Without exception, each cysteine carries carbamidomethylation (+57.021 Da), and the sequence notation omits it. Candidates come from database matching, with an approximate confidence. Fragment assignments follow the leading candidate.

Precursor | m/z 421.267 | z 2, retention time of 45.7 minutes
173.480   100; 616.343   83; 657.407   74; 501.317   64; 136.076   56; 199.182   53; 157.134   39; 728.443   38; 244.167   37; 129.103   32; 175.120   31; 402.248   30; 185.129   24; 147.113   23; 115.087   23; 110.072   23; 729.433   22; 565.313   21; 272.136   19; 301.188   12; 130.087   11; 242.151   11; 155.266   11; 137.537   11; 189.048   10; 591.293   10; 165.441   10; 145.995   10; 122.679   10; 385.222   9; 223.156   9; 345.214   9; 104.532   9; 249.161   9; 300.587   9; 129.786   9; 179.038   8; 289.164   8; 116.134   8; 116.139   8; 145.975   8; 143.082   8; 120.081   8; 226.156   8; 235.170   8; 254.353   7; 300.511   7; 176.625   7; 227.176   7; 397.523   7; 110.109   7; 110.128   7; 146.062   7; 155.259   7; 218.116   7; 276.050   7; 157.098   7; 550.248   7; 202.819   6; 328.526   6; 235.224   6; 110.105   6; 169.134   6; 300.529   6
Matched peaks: 175.120 -> y1 +R; 289.164 -> y2 +N; 402.248 -> y3 +L; 501.317 -> y4 +V; 657.407 -> y6 +GV; 728.443 -> y7 +A; 185.129 -> b2 +LA; 242.151 -> b3 +G; 272.136 -> y2-17; 385.222 -> y3-17; 157.134 -> a2
Interpretation: LAGVVLNR
Chance of being right: 99%
Mods: none
Calculated monoisotopic mass: 840.5181 Da
Matched intensity: 30%
Bond coverage: 7 of 7
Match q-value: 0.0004
Precursor neutral mass: 840.519 Da
Order not shown by the fragments: none

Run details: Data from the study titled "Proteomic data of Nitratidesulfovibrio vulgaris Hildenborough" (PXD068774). Sample: Nitratidesulfovibrio vulgaris str. Hildenborough. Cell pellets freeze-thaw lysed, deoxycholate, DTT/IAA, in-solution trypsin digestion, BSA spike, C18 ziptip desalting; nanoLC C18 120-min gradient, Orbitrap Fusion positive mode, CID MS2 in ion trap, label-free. Proteins were cut into peptides with trypsin. MS/MS on Orbitrap Fusion, fragmentation by HCD.